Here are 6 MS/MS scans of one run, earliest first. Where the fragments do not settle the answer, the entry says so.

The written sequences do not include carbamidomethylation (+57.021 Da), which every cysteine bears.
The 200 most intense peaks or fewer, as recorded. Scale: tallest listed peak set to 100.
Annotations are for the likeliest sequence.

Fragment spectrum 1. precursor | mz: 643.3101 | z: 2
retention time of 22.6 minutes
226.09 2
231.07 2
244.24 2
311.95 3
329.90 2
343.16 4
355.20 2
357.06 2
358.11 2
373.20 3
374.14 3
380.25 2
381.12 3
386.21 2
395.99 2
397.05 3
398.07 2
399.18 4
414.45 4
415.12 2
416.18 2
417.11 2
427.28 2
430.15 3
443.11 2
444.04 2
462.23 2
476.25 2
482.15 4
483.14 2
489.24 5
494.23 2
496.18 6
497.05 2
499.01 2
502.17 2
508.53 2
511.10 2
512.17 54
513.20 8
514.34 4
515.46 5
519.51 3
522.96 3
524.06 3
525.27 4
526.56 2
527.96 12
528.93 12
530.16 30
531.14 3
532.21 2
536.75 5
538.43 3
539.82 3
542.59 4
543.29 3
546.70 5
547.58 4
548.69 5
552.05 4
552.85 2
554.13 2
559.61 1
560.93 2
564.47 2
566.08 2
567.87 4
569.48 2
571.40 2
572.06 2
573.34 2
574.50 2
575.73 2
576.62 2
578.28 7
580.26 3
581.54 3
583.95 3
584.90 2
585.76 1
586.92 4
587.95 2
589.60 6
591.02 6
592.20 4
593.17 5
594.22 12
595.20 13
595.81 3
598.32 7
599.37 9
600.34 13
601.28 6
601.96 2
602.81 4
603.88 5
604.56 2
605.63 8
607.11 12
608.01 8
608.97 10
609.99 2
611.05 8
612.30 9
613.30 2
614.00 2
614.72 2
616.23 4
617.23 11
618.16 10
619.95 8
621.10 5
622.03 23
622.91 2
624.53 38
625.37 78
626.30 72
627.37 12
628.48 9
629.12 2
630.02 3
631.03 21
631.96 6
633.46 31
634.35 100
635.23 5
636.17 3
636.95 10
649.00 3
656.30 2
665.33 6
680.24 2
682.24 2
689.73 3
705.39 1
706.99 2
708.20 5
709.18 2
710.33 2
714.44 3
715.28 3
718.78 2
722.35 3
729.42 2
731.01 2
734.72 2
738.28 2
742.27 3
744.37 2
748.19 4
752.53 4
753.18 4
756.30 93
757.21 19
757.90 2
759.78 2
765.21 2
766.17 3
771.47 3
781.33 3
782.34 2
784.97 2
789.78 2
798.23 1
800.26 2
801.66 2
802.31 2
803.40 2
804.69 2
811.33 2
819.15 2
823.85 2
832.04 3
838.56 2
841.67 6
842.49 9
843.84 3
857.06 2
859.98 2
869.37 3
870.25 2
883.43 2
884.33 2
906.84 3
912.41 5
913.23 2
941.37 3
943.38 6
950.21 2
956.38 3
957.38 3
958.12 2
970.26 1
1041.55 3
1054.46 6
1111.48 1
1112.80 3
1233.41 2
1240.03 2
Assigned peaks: 343.16 y3, 430.15 y4, 756.30 y7, 869.37 y8, 956.38 y9, 417.11 b4, 530.16 b5, 943.38 b9, 399.18 b4-H2O, 512.17 b5-H2O, 502.17 a5, 634.35 precursor-H2O^2, 531.14 b5 isotope, 757.21 y7 isotope, 870.25 y8 isotope
Candidate peptides:
#1 [+43.0058]-GTQSIPNDSPAR, probability 80%
Observed mass: 1284.606 Da

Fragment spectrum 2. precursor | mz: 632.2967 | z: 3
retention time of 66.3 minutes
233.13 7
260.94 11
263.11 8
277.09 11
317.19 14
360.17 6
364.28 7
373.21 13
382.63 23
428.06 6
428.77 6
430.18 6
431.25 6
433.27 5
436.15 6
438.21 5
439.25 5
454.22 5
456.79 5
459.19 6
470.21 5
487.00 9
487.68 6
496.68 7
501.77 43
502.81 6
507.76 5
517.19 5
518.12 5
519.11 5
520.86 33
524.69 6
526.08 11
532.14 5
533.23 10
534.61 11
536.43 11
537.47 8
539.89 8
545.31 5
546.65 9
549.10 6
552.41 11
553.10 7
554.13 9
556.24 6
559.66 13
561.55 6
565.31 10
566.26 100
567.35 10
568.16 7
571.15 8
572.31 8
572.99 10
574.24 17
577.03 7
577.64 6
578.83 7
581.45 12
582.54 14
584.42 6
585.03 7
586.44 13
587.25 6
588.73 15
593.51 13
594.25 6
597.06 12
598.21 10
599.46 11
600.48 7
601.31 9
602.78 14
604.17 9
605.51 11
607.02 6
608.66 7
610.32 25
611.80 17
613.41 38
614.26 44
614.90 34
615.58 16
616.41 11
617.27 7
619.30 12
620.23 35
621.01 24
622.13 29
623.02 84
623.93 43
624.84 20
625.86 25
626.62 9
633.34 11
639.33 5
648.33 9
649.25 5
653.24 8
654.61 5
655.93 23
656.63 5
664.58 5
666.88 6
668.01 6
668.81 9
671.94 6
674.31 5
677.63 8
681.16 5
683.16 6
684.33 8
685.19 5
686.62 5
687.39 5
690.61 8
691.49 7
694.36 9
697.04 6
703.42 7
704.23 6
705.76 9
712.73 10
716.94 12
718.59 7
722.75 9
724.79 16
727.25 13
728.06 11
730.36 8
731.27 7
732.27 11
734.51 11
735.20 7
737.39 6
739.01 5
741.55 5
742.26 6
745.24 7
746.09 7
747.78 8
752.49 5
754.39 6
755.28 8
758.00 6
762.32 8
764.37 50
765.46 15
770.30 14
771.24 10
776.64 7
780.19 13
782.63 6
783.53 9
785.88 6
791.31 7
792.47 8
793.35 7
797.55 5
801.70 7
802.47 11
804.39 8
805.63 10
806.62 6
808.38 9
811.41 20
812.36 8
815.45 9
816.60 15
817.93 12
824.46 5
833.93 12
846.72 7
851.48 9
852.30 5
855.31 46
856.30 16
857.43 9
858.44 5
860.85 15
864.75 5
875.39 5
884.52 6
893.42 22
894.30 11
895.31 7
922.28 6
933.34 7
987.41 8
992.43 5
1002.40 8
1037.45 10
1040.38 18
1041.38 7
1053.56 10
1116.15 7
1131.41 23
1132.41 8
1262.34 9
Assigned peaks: no assignments
Candidate peptides: no confident match
Observed mass: 1893.868 Da

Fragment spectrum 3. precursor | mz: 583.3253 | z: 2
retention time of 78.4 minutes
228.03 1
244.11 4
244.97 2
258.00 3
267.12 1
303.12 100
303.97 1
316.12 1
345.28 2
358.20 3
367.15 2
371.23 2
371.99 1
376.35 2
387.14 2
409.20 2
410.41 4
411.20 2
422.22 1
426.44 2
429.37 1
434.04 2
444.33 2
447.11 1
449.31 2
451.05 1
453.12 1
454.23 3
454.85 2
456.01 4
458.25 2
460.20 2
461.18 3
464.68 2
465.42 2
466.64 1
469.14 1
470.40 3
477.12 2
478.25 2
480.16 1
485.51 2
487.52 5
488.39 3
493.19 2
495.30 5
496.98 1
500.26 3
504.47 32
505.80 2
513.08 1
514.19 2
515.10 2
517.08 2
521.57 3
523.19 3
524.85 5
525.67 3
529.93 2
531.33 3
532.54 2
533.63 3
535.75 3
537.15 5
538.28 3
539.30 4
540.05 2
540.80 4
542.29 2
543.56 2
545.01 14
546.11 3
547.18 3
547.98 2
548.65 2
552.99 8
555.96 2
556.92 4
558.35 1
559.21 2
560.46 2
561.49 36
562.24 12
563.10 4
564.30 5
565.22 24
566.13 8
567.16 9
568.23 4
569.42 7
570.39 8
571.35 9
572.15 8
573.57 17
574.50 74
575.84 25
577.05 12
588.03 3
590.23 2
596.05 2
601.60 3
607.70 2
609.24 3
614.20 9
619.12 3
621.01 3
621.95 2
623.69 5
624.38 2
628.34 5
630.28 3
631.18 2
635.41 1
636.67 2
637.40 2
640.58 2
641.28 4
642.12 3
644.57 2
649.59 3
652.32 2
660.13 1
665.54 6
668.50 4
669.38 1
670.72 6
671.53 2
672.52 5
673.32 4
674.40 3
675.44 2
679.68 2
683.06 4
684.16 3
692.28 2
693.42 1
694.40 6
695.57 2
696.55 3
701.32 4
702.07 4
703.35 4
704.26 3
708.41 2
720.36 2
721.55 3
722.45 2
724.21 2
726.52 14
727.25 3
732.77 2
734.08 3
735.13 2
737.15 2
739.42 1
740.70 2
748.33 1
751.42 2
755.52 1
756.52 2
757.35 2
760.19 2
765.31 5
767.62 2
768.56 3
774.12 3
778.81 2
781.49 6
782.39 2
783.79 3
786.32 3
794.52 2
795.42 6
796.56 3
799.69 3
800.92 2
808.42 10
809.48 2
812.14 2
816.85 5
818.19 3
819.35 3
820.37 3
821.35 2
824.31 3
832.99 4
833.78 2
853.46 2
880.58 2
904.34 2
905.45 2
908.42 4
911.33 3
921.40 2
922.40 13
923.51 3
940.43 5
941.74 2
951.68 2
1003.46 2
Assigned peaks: no assignments
Candidate peptides: unknown
Observed mass: 1164.636 Da

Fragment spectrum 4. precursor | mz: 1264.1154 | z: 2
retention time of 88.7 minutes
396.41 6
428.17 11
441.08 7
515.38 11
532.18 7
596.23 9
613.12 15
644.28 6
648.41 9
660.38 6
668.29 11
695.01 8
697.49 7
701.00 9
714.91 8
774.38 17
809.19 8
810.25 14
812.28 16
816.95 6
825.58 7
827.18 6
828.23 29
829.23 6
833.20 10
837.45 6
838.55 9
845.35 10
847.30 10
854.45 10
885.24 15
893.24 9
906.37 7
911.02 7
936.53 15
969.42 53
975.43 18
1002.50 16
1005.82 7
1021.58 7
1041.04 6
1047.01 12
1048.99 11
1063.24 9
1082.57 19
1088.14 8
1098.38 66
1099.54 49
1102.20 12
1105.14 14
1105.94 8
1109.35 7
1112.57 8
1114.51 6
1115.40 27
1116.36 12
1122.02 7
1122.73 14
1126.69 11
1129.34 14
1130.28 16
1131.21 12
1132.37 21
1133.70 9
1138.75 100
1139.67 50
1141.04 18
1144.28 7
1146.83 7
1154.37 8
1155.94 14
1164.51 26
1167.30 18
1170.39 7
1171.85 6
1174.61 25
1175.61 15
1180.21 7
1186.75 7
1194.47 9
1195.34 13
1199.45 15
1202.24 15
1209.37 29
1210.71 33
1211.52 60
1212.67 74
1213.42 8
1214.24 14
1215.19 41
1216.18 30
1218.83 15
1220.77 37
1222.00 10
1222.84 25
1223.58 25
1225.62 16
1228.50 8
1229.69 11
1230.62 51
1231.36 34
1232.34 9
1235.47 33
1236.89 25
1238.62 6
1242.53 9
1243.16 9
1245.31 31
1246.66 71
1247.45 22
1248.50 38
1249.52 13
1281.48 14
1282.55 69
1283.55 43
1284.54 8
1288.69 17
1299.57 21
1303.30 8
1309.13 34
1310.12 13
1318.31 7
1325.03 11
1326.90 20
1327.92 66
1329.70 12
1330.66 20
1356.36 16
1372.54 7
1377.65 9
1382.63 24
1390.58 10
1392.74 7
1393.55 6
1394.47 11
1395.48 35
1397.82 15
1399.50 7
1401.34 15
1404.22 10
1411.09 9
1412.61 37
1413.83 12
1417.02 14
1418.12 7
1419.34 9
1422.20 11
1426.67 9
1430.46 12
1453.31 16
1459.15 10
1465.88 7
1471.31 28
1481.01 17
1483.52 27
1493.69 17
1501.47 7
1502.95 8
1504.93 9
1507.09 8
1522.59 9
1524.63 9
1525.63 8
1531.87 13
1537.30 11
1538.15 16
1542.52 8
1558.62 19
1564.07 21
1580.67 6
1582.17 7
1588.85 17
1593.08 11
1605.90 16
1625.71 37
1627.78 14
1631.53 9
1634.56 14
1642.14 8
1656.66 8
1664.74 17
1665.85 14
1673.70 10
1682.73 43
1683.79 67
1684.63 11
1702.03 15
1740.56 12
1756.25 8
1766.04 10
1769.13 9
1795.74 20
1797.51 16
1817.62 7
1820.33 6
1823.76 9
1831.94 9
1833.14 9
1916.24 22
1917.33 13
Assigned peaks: 854.45 y7, 969.42 y8, 1098.38 y9, 1211.52 y10, 1282.55 y11, 1395.48 y12, 1524.63 y13, 1625.71 y14, 1682.73 y15, 1795.74 y16, 1005.82 y18^2, 845.35 b7, 1132.37 b10, 1558.62 b14, 1673.70 b15, 596.23 y5-NH3, 1194.47 y10-NH3, 1377.65 y12-H2O, 1664.74 y15-H2O, 827.18 b7-H2O, 828.23 b7-NH3, 885.24 b8-NH3, 1115.40 b10-NH3, 1412.61 b13-NH3, 1656.66 b15-NH3, 613.12 b5-H2O or y5, 829.23 b7-NH3 isotope, 1099.54 y9 isotope, 1116.36 b10-NH3 isotope, 1283.55 y11 isotope, 1525.63 y13 isotope, 1665.85 y15-H2O isotope
Candidate peptides:
#1 WNTDNTLGTEIAIEDQICQGLK[+8.0142], probability 90%
Chemical formula: C101[13C]6H171N27[15N]2O39S; Monoisotopic mass: 2526.2152 Da; Error: +0.4 ppm; Protein: Non-selective voltage-gated ion channel VDAC2 (VDAC2, P45880); Position in protein: 86-107; Observed mass: 2526.216 Da

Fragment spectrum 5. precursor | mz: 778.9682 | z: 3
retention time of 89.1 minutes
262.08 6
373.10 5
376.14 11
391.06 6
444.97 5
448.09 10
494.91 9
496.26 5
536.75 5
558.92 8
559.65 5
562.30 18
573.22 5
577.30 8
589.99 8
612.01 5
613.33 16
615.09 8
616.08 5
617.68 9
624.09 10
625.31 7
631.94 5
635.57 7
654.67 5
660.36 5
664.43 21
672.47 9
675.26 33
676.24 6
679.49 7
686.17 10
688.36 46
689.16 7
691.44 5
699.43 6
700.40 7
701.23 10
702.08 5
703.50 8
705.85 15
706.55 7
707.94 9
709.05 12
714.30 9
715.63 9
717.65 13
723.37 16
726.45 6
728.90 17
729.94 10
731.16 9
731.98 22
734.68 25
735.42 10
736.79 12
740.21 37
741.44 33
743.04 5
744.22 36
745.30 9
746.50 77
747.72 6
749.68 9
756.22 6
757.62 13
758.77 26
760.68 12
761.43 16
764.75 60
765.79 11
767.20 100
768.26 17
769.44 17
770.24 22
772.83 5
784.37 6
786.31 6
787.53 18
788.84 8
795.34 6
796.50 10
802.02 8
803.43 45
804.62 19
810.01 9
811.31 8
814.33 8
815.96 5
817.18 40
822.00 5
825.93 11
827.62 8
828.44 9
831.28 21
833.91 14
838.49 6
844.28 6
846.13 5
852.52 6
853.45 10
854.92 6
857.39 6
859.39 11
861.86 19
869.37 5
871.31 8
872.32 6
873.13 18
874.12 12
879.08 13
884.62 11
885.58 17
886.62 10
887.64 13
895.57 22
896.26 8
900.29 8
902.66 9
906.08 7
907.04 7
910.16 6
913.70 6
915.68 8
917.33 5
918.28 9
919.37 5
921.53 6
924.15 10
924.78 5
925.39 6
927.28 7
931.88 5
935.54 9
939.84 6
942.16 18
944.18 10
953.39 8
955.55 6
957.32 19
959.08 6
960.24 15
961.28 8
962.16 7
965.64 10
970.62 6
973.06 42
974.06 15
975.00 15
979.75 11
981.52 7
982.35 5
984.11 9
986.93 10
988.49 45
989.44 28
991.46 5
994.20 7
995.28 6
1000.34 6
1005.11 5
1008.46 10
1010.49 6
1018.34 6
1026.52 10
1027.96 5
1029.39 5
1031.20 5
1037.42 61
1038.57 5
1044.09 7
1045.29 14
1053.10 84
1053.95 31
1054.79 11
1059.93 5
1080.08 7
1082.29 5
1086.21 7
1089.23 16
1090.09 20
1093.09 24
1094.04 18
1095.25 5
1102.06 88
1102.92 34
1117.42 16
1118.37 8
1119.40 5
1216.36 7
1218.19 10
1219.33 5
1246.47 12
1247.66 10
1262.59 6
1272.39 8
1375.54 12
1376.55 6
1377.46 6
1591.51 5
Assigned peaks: 262.08 y2, 391.06 y3, 448.09 y4, 577.30 y5, 744.22 y6, 873.13 y7, 960.24 y8, 1089.23 y9, 1218.19 y10, 376.14 b3, 562.30 b4, 675.26 b5, 803.43 b6, 917.33 b7, 988.49 b8, 1117.42 b9, 1246.47 b10, 624.09 b10^2, 1375.54 b11, 688.36 b11^2, 731.98 b12^2, 796.50 b13^2, 973.06 b16^2, 1037.42 b17^2, 1102.06 b18^2, 787.53 b13-H2O^2, 895.57 b15-H3PO4^2, 935.54 b15-H2O^2, 924.15 b16-H3PO4^2, 1053.10 b18-H3PO4^2, 1093.09 b18-H2O^2, 746.50 precursor-H3PO4^3, 676.24 b5 isotope, 745.30 y6 isotope, 804.62 b6 isotope, 874.12 y7 isotope, 961.28 y8 isotope, 989.44 b8 isotope, 1118.37 b9 isotope, 1219.33 y10 isotope, 1247.66 b10 isotope, 1376.55 b11 isotope
Candidate peptides:
#1 FVEWLQNAEEESES[+79.9663]EGEEN, probability 95%
Chemical formula: C95H136N23O44P; Monoisotopic mass: 2333.8849 Da; Error: -0.9 ppm; Protein: eIF5-mimic protein 1 (BZW2, Q9Y6E2); Position in protein: 401-419; Observed mass: 2333.883 Da

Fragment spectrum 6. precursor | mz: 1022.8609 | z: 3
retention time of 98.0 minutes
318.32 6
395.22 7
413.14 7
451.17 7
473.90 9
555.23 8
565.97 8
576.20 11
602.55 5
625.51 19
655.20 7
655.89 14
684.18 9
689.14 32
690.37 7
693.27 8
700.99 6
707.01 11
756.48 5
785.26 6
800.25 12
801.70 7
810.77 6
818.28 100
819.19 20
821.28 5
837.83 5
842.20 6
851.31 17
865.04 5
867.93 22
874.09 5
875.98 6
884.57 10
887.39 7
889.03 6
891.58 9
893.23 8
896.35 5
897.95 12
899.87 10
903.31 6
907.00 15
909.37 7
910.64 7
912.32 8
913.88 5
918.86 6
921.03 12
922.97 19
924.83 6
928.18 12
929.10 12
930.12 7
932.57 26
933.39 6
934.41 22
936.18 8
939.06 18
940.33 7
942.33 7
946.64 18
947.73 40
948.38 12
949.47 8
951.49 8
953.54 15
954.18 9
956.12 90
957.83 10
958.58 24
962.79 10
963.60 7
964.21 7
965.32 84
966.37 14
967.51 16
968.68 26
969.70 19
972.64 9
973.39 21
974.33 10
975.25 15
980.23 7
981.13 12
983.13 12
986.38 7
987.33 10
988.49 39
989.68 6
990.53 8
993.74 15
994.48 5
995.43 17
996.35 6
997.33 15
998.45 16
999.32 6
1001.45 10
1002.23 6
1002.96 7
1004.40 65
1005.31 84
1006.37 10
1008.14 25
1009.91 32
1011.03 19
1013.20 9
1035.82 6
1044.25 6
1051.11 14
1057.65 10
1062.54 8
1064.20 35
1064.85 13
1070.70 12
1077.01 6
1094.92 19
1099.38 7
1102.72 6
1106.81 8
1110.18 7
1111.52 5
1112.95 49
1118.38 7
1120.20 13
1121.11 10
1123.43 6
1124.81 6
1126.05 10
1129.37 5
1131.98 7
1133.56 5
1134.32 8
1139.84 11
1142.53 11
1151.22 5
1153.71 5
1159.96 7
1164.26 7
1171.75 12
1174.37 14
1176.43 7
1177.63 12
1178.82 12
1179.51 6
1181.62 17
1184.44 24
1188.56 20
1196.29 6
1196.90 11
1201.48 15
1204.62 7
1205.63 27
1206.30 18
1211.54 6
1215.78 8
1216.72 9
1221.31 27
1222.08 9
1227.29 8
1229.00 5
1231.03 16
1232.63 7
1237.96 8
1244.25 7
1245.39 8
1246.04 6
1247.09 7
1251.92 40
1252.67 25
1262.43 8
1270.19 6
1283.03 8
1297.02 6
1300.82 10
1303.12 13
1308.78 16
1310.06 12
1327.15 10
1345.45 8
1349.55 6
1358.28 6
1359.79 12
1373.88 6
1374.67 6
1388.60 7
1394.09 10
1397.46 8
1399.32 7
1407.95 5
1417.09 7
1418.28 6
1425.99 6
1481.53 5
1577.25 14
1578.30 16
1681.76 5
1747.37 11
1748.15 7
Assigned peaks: 851.31 y16^2, 922.97 y18^2, 958.58 y19^2, 1008.14 y20^2, 1064.20 y21^2, 1308.78 y25^2, 451.17 b4, 1681.76 b16, 1133.56 b10-H2O, 1204.62 b11-H2O, 988.49 b20-H2O^2, 693.27 b6-H2O or y13^2, 1251.92 y24^2 or b24^2
Candidate peptides:
#1 YADTLFDILVAGSMLAPGGTR[+10.0083]IDDGDK[+8.0142]TK[+8.0142], probability 70%
Observed mass: 3065.561 Da

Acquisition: Taxon: Homo sapiens. Experimental condition: strain: HEK293; material: cells; genotype: stable BZW2 expression; extract: anti-FLAG immunoprecipitation. The protein sample was treated with trypsin for digestion. The fragmentation method was CID, and the measurements were made on Orbitrap Fusion. The fragment scans are low resolution (about ±0.5 m/z).